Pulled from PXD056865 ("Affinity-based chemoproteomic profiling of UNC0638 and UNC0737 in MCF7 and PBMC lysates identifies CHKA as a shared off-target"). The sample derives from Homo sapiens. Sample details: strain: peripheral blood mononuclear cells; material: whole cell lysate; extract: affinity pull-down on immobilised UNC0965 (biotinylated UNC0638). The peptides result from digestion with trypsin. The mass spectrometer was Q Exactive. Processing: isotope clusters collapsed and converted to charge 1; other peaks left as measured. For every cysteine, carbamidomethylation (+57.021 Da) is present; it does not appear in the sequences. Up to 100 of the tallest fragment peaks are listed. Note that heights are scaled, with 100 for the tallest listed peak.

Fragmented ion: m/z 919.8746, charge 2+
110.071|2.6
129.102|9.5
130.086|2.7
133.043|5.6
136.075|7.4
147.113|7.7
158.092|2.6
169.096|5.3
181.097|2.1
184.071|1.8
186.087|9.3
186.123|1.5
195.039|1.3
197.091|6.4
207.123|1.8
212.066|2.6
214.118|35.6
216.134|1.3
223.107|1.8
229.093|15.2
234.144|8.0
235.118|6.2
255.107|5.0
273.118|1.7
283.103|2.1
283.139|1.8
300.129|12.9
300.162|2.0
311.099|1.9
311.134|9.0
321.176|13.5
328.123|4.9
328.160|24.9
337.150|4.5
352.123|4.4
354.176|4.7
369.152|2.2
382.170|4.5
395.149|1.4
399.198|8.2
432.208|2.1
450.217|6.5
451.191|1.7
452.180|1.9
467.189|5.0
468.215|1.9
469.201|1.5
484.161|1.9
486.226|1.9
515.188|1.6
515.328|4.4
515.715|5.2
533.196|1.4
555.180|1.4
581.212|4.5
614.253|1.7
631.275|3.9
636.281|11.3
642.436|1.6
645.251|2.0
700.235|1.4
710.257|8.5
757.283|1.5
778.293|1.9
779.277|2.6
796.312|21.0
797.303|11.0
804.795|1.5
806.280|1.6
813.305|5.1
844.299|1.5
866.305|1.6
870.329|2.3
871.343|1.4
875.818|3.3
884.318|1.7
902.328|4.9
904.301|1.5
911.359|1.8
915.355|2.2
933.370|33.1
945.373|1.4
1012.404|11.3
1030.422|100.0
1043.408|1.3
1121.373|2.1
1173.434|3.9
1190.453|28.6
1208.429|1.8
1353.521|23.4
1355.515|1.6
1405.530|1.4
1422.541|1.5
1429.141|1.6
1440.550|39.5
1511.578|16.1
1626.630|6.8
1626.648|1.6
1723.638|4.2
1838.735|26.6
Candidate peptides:
1. VNNASYCPHCGEESSK (prob. 99%)
Chemical formula: C73H111N23O29S2 | Calculated mass: 1837.7359 Da | Error: -0.7 ppm | Matched intensity: 83% | Protein: Histone-lysine N-methyltransferase EHMT1 (EHMT1, Q9H9B1) | Position in protein: 621-636 | Species: Homo sapiens | Neutral mass: 1837.735 Da | Order taken from the database: V1-N2, G11-E12
Fragment assignments: 1030.422 = y9; 1440.550 = y12; 214.118 = b2; 933.370 = y8; 1190.453 = y10; 1838.735 = prec; 328.160 = b3; 1353.521 = y11; 796.312 = y7; 1511.578 = y13; 229.093 = internal NN; 321.176 = y3; 300.129 = internal NNA; 1012.404 = y9-H2O; 636.281 = y6; 129.102 = y1-H2O; 186.087 = internal NA; 311.134 = b3-NH3; 710.257 = internal PHCGEE; 399.198 = b4; 234.144 = y2; 147.113 = y1; 136.075 = Imm-Y; 450.217 = y4; 197.091 = b2-NH3; 235.118 = internal PH; 133.043 = Imm-C(cam); 515.715 = y9²⁺; 255.107 = internal NAS-H2O; 467.189 = y8²⁺; 382.170 = b4-NH3; 581.212 = internal PHCGE; 1173.434 = y10-NH3; 631.275 = b6-H2O; 130.086 = y1-NH3; 779.277 = y7-NH3; 110.071 = Imm-H; 158.092 = internal NA-CO; 915.355 = y8-H2O; 432.208 = y4-H2O; 300.162 = a3; 484.161 = internal HCGE; 468.215 = b5-H2O; 486.226 = b5; 778.293 = y7-H2O; 207.123 = internal PH-CO; 911.359 = prec-NH3²⁺; 273.118 = internal NAS; 469.201 = b5-NH3; 186.123 = a2; 1422.541 = y12-H2O; 395.149 = internal CPH; 555.180 = internal CPHC; 216.134 = y2-H2O